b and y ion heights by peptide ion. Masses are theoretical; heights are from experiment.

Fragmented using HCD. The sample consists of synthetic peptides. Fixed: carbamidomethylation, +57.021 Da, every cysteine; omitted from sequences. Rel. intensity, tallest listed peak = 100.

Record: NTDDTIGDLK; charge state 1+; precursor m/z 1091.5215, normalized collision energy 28
260.197; 25 (y2)
375.224; 26 (y3)
432.245; 100 (y4)
446.152; 16 (b4)
545.329; 51 (y5)
547.199; 58 (b5)
646.377; 78 (y6)
660.284; 21 (b6)
761.404; 50 (y7)
832.332; 93 (b8)
876.431; 28 (y8)
945.416; 24 (b9)

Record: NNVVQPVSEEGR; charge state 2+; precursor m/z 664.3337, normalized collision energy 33
175.119; 4 (y1)
229.093; 85 (b2)
232.140; 9 (y2)
328.162; 68 (b3)
361.183; 7 (y3)
427.230; 4 (b4)
577.258; 4 (y5)
676.326; 3 (y6)
773.379; 100 (y7)
901.437; 38 (y8)
1000.506; 76 (y9)
1099.574; 14 (y10)

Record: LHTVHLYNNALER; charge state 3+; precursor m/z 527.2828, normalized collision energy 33
175.119; 27 (y1)
251.150; 85 (b2)
294.666; 51 (b5^2)
304.162; 10 (y2)
351.208; 25 (b6^2)
352.198; 9 (b3)
358.688; 1 (y6^2)
417.246; 33 (y3)
432.740; 8 (b7^2)
440.220; 2 (y7^2)
451.266; 20 (b4)
488.283; 32 (y4)
489.761; 7 (b8^2)
496.762; 2 (y8^2)
546.783; 10 (b9^2)
565.291; 65 (y9^2)
582.301; 6 (b10^2)
588.325; 59 (b5)
602.326; 44 (y5)
614.825; 7 (y10^2)
665.349; 36 (y11^2)
701.409; 13 (b6)
716.369; 100 (y6)
733.879; 16 (y12^2)
864.473; 3 (b7)
879.432; 94 (y7)
978.516; 2 (b8)
992.516; 38 (y8)
1129.575; 11 (y9)
1163.596; 1 (b10)
1228.643; 2 (y10)
1329.691; 1 (y11)

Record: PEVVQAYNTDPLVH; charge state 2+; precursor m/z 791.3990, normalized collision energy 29
156.077; 64 (y1)
227.103; 91 (b2)
255.145; 23 (y2)
326.171; 100 (b3)
368.229; 2 (y3)
425.239; 30 (b4)
465.282; 69 (y4)
553.298; 14 (b5)
580.309; 7 (y5)
624.335; 17 (b6)
681.357; 6 (y6)
787.398; 6 (b7)
795.400; 12 (y7)
901.441; 3 (b8)
958.463; 20 (y8)
1002.489; 5 (b9)
1029.500; 23 (y9)
1117.516; 13 (b10)
1157.559; 15 (y10)
1256.627; 15 (y11)
1327.653; 2 (b12)
1355.695; 7 (y12)
1426.721; 2 (b13)
1484.738; 1 (y13)

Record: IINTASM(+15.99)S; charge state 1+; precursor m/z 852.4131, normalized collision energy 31
227.175; 88 (b2)
253.085; 48 (y2)
340.117; 100 (y3)
341.218; 71 (b3)
411.154; 24 (y4)
442.266; 50 (b4)
512.202; 28 (y5)
513.303; 26 (b5)
600.335; 26 (b6)
626.245; 30 (y6)

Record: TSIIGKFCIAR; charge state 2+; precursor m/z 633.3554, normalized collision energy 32
175.119; 6 (y1)
189.087; 15 (b2)
246.156; 3 (y2)
302.171; 25 (b3)
359.240; 2 (y3)
397.721; 4 (y6^2)
415.255; 3 (b4)
426.231; 12 (y7^2)
482.773; 26 (y8^2)
519.271; 8 (y4)
539.315; 14 (y9^2)
582.832; 11 (y10^2)
666.339; 29 (y5)
747.440; 1 (b7)
794.434; 13 (y6)
851.456; 100 (y7)
964.540; 48 (y8)
1077.624; 7 (y9)

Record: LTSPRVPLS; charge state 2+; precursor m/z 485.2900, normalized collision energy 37
106.050; 15 (y1)
215.139; 18 (b2)
219.134; 2 (y2)
316.187; 10 (y3)
327.700; 3 (b6^2)
334.708; 1 (y6^2)
376.227; 2 (b7^2)
415.255; 2 (y4)
555.325; 13 (b5)
571.356; 5 (y5)
654.393; 18 (b6)
668.409; 56 (y6)
751.446; 6 (b7)
755.441; 100 (y7)
856.489; 47 (y8)
864.530; 4 (b8)

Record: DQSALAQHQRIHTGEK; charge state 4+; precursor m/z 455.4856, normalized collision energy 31
147.113; 14 (y1)
244.093; 29 (b2)
276.155; 2 (y2)
286.145; 1 (y5^2)
331.125; 3 (b3)
333.177; 8 (y3)
369.200; 6 (y9^3)
411.886; 2 (y10^3)
420.738; 6 (y7^2)
434.225; 17 (y4)
435.565; 47 (y11^3)
473.260; 49 (y12^3)
484.767; 15 (y8^2)
496.939; 25 (y13^3)
515.246; 1 (b5)
525.950; 26 (y14^3)
553.297; 48 (y9^2)
571.283; 8 (y5)
617.326; 24 (y10^2)
652.845; 100 (y11^2)
684.367; 3 (y6)
709.387; 59 (y12^2)
744.905; 8 (y13^2)
840.469; 2 (y7)
968.527; 3 (y8)
1105.586; 2 (y9)

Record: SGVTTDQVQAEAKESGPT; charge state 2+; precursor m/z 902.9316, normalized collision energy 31
145.061; 4 (b2)
217.118; 100 (y2)
244.129; 36 (b3)
274.140; 28 (y3)
345.177; 41 (b4)
361.172; 12 (y4)
490.214; 9 (y5)
561.251; 20 (b6)
618.309; 60 (y6)
622.810; 1 (y12^2)
658.328; 2 (b13^2)
689.346; 80 (y7)
730.847; 1 (y14^2)
781.371; 6 (y15^2)
788.378; 35 (b8)
818.389; 51 (y8)
843.402; 8 (b17^2)
859.416; 2 (y17^2)
889.426; 76 (y9)
916.437; 9 (b9)
987.474; 10 (b10)
1017.485; 67 (y10)
1116.553; 46 (y11)
1187.554; 7 (b12)
1244.612; 19 (y12)
1315.649; 1 (b13)
1359.639; 25 (y13)
1444.691; 9 (b14)
1460.686; 16 (y14)
1531.724; 7 (b15)
1561.734; 7 (y15)
1588.745; 7 (b16)

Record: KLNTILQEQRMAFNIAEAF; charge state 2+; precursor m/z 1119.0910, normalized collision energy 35
166.086; 28 (y1)
237.123; 25 (y2)
242.186; 17 (b2)
356.229; 19 (b3)
366.166; 5 (y3)
437.203; 3 (y4)
457.277; 15 (b4)
550.287; 3 (y5)
570.361; 33 (b5)
612.857; 5 (b10^2)
678.377; 7 (b11^2)
683.445; 15 (b6)
713.895; 19 (b12^2)
787.430; 22 (b13^2)
811.504; 7 (b7)
844.451; 100 (b14^2)
900.993; 40 (b15^2)
936.512; 28 (b16^2)
940.546; 8 (b8)
1001.033; 24 (b17^2)
1036.552; 11 (b18^2)
1169.577; 7 (y10)
1224.706; 5 (b10)
1297.636; 7 (y11)
1355.746; 3 (b11)
1554.737; 3 (y13)
1573.852; 3 (b13)
1667.821; 5 (y14)

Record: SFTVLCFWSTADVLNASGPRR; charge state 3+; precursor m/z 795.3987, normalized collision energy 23
235.108; 16 (b2)
336.155; 20 (b3)
435.224; 10 (b4)
548.308; 9 (b5)
628.839; 4 (y12^2)
672.355; 17 (y13^2)
708.339; 4 (b6)
765.395; 33 (y14^2)
838.929; 33 (y15^2)
918.944; 100 (y16^2)
975.486; 96 (y17^2)
1025.020; 27 (y18^2)
1075.544; 43 (y19^2)

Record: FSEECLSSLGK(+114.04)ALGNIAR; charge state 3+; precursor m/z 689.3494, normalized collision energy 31
175.119; 14 (y1)
235.108; 28 (b2)
246.156; 11 (y2)
359.240; 7 (y3)
364.150; 6 (b3)
473.283; 11 (y4)
478.785; 14 (y8^2)
493.193; 9 (b4)
507.296; 19 (y9^2)
530.305; 100 (y5)
563.838; 12 (y10^2)
607.354; 11 (y11^2)
643.389; 67 (y6)
650.870; 23 (y12^2)
653.224; 5 (b5)
707.412; 14 (y13^2)
714.426; 91 (y7)
766.308; 4 (b6)
787.428; 26 (y14^2)
851.949; 20 (y15^2)
853.340; 3 (b7)
916.470; 21 (y16^2)
940.372; 2 (b8)
956.564; 10 (y8)
959.986; 26 (y17^2)
1013.585; 50 (y9)
1126.669; 11 (y10)
1213.701; 12 (y11)
1300.733; 16 (y12)
1413.817; 2 (y13)

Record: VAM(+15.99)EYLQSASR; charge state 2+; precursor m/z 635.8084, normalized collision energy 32
171.113; 23 (b2)
175.119; 9 (y1)
262.151; 11 (y2)
318.148; 20 (b3)
333.188; 12 (y3)
420.220; 52 (y4)
447.191; 12 (b4)
548.279; 73 (y5)
550.756; 21 (y9^2)
586.274; 7 (y10^2)
610.254; 7 (b5)
661.363; 96 (y6)
723.338; 3 (b6)
824.426; 93 (y7)
953.469; 100 (y8)
1009.466; 2 (b9)
1100.504; 20 (y9)
1171.541; 9 (y10)

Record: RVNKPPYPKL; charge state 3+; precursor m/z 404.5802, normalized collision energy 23
132.102; 28 (y1)
249.661; 2 (b4^2)
256.177; 4 (b2)
260.197; 4 (y2)
298.187; 60 (b5^2)
309.186; 4 (y5^2)
346.714; 6 (b6^2)
357.250; 33 (y3)
357.713; 100 (y6^2)
370.220; 12 (b3)
428.245; 27 (b7^2)
476.772; 15 (b8^2)
498.315; 100 (b4)
520.313; 6 (y4)
540.819; 83 (b9^2)
595.367; 2 (b5)
617.366; 46 (y5)
714.419; 21 (y6)
855.484; 12 (b7)